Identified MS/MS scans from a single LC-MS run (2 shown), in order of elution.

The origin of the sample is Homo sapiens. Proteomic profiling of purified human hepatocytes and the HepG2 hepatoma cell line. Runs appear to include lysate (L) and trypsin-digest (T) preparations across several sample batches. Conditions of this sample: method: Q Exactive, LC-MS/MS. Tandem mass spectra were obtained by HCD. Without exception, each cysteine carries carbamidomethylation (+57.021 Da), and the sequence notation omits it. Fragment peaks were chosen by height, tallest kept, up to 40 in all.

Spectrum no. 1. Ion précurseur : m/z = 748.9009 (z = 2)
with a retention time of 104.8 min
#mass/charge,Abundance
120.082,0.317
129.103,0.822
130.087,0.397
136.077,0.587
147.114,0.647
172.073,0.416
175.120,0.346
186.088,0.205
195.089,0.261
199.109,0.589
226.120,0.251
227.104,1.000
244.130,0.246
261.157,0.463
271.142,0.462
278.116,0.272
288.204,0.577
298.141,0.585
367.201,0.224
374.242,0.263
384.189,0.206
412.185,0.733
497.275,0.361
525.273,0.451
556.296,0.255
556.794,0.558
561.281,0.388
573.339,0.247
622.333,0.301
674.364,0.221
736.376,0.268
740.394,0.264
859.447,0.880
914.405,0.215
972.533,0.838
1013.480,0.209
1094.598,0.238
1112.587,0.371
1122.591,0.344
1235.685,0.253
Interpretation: PEANILGQIGHGYK (prob. 0.99)
Chemical formula: C67H105N19O20
Identified fragments:
ion	m/z
y1-H2O	129.103
y1-NH3	130.087
Imm-Y	136.077
y1	147.114
AN internal	186.088
GH internal	195.089
a2	199.109
b2	227.104
b3	298.141
y3	367.201
a4	384.189
b4	412.185
a5	497.275
b5	525.273
b11-H2O 2+	556.794
y5	561.281
y6	674.364
parent-NH3 2+	740.394
y8	859.447
y9	972.533
b11-H2O	1112.587

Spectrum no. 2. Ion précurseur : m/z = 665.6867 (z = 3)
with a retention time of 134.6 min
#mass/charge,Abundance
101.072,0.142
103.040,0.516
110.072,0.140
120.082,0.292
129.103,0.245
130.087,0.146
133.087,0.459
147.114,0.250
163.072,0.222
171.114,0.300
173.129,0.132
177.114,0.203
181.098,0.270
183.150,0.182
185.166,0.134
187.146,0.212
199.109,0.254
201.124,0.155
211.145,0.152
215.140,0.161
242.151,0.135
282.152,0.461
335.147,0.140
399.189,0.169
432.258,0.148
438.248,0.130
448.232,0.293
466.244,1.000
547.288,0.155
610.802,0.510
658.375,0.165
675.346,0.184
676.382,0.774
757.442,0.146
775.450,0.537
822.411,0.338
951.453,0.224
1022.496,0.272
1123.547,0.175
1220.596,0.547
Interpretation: HGGTIPIVPTAEFQDRISG (prob. 0.99)
Chemical formula: C88H139N25O28
Identified fragments:
ion	m/z
Imm-Q	101.072
Imm-H	110.072
Imm-F	120.082
y2	163.072
PT-CO internal	171.114
IS-CO internal	173.129
PT-H2O internal	181.098
IP-CO internal	183.150
TI-CO internal	187.146
PT internal	199.109
IS internal	201.124
IP internal	211.145
TI internal	215.140
b6 2+	282.152
b4-H2O	335.147
PTAE internal	399.189
y4	432.258
a5	438.248
b5-H2O	448.232
b5	466.244
y5	547.288
y11 2+	610.802
b7-H2O	658.375
y6	675.346
b7	676.382
b8-H2O	757.442
b8	775.450
y7	822.411
y8	951.453
y9	1022.496
y10	1123.547
y11	1220.596